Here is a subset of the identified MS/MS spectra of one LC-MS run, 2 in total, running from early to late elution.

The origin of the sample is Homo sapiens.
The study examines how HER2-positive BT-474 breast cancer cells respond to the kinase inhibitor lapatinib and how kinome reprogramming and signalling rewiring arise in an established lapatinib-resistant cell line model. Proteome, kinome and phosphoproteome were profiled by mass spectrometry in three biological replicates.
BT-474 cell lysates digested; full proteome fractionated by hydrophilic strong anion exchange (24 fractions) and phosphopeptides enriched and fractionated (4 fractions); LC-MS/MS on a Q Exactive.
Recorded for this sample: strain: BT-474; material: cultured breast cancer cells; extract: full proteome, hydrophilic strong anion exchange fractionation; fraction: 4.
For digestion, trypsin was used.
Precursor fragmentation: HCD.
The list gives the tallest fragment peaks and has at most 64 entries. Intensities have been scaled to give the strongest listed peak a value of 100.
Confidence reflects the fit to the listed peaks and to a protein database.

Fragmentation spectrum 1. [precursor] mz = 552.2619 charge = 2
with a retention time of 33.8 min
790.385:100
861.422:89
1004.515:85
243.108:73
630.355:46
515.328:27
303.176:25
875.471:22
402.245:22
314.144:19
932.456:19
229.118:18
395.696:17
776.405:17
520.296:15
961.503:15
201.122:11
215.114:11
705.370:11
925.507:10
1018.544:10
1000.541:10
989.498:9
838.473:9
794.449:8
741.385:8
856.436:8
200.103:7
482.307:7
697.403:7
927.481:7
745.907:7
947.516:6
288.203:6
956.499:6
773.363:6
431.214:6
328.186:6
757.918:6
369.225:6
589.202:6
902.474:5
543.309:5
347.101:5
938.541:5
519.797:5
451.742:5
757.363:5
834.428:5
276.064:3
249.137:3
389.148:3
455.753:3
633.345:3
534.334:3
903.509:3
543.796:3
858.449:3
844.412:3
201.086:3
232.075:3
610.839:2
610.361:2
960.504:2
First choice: [Carbamyl]-GAAAC[Carbamidomethyl]DLVQR
Reliability: highly likely, 90%
Modified residues: carbamylation on the N-terminus and carbamidomethylation on C5 | Calculated monoisotopic mass: 1102.5189 Da | Mass error: -8.8 ppm
What each peak is:
303.176 y2
402.245 y3
515.328 y4
630.355 y5
790.385 y6
395.696 y6++
861.422 y7
431.214 y7++
932.456 y8
243.108 b3
314.144 b4
589.202 b6
773.363 y6-NH3
215.114 a3
201.122 internal-DL-CO
229.118 internal-DL
232.075 internal-AC[Carbamidomethyl]
276.064 internal-C[Carbamidomethyl]D
328.186 internal-DLV
347.101 internal-AC[Carbamidomethyl]D
389.148 internal-C[Carbamidomethyl]DL

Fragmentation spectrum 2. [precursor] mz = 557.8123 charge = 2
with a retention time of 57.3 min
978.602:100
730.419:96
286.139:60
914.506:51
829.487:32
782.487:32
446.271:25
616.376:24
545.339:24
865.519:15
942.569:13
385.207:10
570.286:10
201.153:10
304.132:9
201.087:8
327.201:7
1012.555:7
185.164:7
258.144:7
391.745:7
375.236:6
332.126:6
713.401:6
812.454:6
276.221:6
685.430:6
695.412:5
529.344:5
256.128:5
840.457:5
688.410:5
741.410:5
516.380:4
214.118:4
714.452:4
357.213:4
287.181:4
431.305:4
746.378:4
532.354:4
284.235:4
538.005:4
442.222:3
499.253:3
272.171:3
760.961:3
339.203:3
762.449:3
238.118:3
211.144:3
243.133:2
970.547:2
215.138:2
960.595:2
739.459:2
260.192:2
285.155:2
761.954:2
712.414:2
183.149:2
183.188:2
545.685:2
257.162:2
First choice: [Carbamyl]-ELVNAVATVR
Reliability: almost certain, 99%
Modified residues: carbamylation on the N-terminus | Calculated monoisotopic mass: 1113.6142 Da | Mass error: -3.7 ppm
What each peak is:
375.236 y3
446.271 y4
545.339 y5
616.376 y6
730.419 y7
829.487 y8
942.569 y9
286.139 b2
385.207 b3
499.253 b4
570.286 b5
257.162 y2-NH3
712.414 y7-H2O
812.454 y8-NH3
258.144 a2
357.213 a3
214.118 internal-VN
285.155 internal-VNA
327.201 internal-LVN